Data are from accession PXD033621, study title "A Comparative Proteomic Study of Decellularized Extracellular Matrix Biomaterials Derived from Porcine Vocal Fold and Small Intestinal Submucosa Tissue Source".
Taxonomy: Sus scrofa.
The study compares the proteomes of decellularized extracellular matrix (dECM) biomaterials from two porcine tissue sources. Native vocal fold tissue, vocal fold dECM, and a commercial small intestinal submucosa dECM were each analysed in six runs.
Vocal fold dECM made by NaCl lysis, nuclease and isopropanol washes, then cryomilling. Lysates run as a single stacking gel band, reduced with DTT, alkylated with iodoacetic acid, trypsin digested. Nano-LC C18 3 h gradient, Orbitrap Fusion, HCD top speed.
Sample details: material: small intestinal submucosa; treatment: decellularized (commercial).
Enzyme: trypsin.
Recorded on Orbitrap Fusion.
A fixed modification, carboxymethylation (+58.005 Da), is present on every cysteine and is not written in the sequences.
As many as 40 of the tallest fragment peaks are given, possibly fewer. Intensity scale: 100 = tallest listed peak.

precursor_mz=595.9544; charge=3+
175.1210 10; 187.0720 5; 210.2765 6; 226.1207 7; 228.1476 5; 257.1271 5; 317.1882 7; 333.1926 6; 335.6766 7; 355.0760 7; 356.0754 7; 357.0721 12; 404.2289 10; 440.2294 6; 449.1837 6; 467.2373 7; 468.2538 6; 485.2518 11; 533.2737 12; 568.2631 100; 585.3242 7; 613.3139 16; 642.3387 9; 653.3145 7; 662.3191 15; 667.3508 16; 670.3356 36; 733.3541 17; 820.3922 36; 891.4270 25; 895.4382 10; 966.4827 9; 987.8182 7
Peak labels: 175.1210: y_1 | 226.1207: int. PQ | 228.1476: b_2 | 257.1271: int. QQ | 333.1926: y_3 | 404.2289: y_4 | 467.2373: b_4-H2O | 485.2518: b_4 | 533.2737: y_5 | 613.3139: b_5 | 642.3387: a_6 | 653.3145: b_6-NH3 | 662.3191: y_6 | 670.3356: b_6 | 733.3541: y_7 | 820.3922: y_8 | 891.4270: y_9 | 895.4382: b_8 | 966.4827: b_9
Matches:
  RAEQQGPQASAEEAGTR (99%)
Molecular formula: C70H116N26O29; Calculated mass: 1784.8402 Da; Mass error: +0.7 ppm; Bonds covered: 12 of 16; Neutral mass: 1784.841 Da